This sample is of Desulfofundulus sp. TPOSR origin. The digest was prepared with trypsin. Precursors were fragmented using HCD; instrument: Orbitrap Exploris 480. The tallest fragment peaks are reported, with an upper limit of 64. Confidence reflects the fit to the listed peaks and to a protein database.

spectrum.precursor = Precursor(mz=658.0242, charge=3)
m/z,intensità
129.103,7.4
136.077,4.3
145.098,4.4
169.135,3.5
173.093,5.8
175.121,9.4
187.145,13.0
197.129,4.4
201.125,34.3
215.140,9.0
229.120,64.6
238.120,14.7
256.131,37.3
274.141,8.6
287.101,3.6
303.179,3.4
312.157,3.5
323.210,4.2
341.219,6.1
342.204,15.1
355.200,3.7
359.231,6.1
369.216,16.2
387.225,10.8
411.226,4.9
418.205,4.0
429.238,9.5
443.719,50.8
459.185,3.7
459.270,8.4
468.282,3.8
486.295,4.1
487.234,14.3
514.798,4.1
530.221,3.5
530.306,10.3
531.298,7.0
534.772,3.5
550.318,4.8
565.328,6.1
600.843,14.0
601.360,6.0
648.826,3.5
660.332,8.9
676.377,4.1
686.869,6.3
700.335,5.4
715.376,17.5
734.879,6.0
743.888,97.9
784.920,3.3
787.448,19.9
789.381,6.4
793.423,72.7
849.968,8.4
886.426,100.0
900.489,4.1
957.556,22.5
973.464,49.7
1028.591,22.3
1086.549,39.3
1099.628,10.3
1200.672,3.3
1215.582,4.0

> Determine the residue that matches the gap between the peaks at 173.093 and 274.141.
Peak-to-peak difference 101.048; matches threonine (T), residue mass 101.048.

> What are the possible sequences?
ATTIVGGGDTAAAVEKAGVAGR, 0.99

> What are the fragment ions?
145.098 = a2; 173.093 = b2; 175.121 = y1; 187.145 = internal TI-CO; 197.129 = internal TI-H2O; 201.125 = internal VE-CO; 215.140 = internal TI; 229.120 = internal VE; 256.131 = b3-H2O; 274.141 = b3; 287.101 = internal GGGD; 303.179 = y3; 359.231 = a4; 369.216 = b4-H2O; 387.225 = b4; 459.270 = y5; 468.282 = b5-H2O; 486.295 = b5; 514.798 = y11++; 530.306 = y6; 550.318 = y12++; 600.843 = y13++; 686.869 = y15++; 715.376 = y16++; 734.879 = y17-H2O++; 743.888 = y17++; 787.448 = y8; 793.423 = y18++; 849.968 = y19++; 900.489 = y20++; 957.556 = y10; 1028.591 = y11; 1086.549 = b13; 1099.628 = y12; 1200.672 = y13

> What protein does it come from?
Phosphoglycerate kinase (pgk, A0A1M6C497, Desulfofundulus thermosubterraneus), residues 343 to 364.

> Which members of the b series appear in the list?
b2, b3, b4, b5 and b13.

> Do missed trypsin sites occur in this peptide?
Count: 1. Location: after K16.

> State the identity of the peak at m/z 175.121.
m/z: 175.121 | Ion: y1 | Description: the last residue (R), charge 1+